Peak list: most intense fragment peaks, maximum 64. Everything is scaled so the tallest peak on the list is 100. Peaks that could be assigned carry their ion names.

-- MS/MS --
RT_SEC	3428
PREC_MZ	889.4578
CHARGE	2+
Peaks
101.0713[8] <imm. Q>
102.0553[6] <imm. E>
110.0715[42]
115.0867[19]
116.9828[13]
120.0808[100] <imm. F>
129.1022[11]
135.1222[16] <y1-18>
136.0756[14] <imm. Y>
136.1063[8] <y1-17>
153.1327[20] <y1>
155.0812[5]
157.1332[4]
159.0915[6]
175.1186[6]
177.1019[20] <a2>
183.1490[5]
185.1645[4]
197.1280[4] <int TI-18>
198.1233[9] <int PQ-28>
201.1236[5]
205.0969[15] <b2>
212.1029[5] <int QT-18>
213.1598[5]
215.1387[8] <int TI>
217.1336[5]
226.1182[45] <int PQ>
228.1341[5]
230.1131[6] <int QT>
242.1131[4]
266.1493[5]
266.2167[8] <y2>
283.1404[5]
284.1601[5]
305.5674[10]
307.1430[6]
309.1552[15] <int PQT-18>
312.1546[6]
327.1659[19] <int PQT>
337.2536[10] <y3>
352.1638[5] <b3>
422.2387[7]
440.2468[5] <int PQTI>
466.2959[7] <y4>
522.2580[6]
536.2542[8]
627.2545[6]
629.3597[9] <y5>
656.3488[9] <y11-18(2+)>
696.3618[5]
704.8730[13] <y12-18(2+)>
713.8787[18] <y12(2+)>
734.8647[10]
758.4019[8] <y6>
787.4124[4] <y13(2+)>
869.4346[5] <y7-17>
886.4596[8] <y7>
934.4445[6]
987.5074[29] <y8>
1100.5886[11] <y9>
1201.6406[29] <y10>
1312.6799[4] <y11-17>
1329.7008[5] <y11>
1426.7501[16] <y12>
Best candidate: GFFPQTITQEYEAIK(+6)
Certainty: very high
Lower-ranked matches: none in contention
Elemental formula: C77[13C]6H122N18O25; Monoisotopic mass: 1776.9030 Da; Explained intensity: 70%; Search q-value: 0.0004; Protein match: Nebulin (Neb, A0A571BF58); Protein's organism: Mus musculus; Order not shown by the fragments: G1-F2

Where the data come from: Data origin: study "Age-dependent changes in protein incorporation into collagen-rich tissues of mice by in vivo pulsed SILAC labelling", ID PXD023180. Sample origin: Mus musculus. Conditions of this sample: treatment: pulsed SILAC heavy lysine diet. Digestion was done with trypsin. Which fragmentation method? HCD.